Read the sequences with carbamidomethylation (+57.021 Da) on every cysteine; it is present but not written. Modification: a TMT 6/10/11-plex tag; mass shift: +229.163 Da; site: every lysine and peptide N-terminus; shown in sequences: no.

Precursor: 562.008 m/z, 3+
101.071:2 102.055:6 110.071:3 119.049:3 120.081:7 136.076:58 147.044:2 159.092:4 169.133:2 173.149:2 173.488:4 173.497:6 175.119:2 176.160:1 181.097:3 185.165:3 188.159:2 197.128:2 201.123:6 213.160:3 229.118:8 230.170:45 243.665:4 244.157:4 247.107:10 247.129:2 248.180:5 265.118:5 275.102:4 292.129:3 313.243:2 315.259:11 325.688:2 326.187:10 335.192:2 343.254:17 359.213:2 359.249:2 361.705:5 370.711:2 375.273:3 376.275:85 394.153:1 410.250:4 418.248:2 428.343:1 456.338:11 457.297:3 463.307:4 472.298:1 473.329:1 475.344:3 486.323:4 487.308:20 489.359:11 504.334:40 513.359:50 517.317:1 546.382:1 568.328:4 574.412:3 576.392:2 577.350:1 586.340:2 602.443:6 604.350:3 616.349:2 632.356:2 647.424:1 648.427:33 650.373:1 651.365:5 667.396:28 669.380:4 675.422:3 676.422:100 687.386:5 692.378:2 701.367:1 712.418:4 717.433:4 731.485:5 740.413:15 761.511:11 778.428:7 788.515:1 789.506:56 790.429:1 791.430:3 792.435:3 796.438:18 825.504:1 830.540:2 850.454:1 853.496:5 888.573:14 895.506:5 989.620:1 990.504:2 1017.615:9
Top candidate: ILGYIVEYQK (99%)
Chemical formula: C75[13C]8H132N14[15N]2O20 | Monoisotopic mass: 1683.0013 Da | Explained intensity: 74% | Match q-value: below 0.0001 | Precursor neutral mass: 1683.002 Da | Residues the ladder does not order: none
Identified fragments:
676.422 → b4
376.275 → y1
136.076 → immonium Y
789.506 → b5
513.359 → b3
230.170 → cleaved tag
504.334 → y2
648.427 → a4
667.396 → y3
487.308 → y2-NH3
796.438 → y4
343.254 → b1
888.573 → b6
456.338 → b2
761.511 → a5
315.259 → a1
1017.615 → b7
229.118 → internal VE
778.428 → y4-H2O
201.123 → internal VE-CO
102.055 → immonium E
895.506 → y5
244.157 → y2-NH3++
486.323 → y2-H2O
185.165 → internal IV-CO
292.129 → internal YQ
213.160 → internal IV
359.249 → y1-NH3
101.071 → immonium Q
325.688 → y3-NH3++
650.373 → y3-NH3
989.620 → a7
428.343 → a2

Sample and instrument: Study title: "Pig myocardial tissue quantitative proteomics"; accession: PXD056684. The sample is from Sus scrofa domesticus. Conditions of this sample: strain: Large White; material: myocardial tissue. Protein digestion was performed with trypsin. Fragmentation was carried out by HCD, with Orbitrap Fusion as the instrument.